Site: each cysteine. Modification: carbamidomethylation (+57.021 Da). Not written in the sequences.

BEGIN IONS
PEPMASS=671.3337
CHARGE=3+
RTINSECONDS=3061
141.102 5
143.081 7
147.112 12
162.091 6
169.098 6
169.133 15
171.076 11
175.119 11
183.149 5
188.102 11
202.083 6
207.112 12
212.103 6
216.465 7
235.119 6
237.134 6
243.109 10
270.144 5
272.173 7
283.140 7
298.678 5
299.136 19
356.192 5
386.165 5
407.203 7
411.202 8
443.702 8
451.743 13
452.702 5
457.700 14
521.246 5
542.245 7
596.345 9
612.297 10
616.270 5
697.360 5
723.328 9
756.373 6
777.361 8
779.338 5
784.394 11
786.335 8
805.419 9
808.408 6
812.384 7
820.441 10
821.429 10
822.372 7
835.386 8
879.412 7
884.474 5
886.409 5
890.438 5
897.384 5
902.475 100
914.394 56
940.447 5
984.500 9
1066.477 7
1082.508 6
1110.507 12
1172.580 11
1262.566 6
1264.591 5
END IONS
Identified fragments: y1 +K (147.112), y7 (805.419), y8 +P (902.475), y8(2+) (451.743), b2 +[Delta:H(2)C(2)]-SG (171.076), b3 +Q (299.136), b4 +S (386.165), b7 +EDR (786.335), b8 +Q (914.394), b8(2+) (457.700), b10 +PV (1110.507), b12 +PG (1264.591), a2 (143.081), int(PGQ) (283.140)
First choice: [Delta:H(2)C(2)]-SGQSEDRQPVPGQQMTLK
How sure: 0.85
Alternatives: none found
PTMs: an acetaldehyde adduct on the N-terminus | Precursor mass error: -0.0 ppm | Bonds covered: 9 of 17 | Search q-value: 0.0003 | Protein match: Complement C3 (C3, P01024) | Neutral mass: 2010.979 Da

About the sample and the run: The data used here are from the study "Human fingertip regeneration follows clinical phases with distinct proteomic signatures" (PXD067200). The sample comes from Homo sapiens. Sample conditions: material: wound fluid; clinical group: fingertip amputation wound; treatment: silicone finger cap. Peptides were produced with trypsin as the protease. Acquired on Q Exactive HF.